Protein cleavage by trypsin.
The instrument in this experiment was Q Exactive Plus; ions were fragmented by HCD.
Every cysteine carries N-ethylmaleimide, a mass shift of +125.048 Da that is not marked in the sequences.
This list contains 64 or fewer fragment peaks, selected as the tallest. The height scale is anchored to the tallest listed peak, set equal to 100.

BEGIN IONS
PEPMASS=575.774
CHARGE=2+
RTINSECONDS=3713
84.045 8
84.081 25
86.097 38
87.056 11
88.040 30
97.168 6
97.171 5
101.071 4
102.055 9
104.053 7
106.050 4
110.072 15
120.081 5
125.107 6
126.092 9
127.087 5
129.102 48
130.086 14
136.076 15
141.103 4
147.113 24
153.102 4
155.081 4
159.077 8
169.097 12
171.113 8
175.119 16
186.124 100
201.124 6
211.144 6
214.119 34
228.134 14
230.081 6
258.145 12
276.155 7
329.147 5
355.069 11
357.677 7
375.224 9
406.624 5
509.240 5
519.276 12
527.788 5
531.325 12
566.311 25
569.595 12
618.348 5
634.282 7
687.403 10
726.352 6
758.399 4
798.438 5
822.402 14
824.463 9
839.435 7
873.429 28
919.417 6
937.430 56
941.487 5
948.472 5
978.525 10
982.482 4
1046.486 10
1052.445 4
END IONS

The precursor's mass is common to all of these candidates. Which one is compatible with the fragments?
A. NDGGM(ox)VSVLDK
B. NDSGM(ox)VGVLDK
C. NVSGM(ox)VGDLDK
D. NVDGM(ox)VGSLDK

D fits best.

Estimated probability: 99%
Ions assigned: 147.113 y1 | 375.224 y3 | 519.276 y5 | 618.348 y6 | 822.402 y8 | 937.430 y9 | 214.119 b2 | 329.147 b3 | 129.102 y1-H2O | 130.086 y1-NH3 | 873.429 y9-CH4SO | 919.417 y9-H2O | 87.056 a1 | 186.124 a2 | 201.124 int. SL | 258.145 int. GSL | 84.081 imm(K-NH3) | 86.097 imm(L/I) | 88.040 imm(D) | 104.053 imm(M)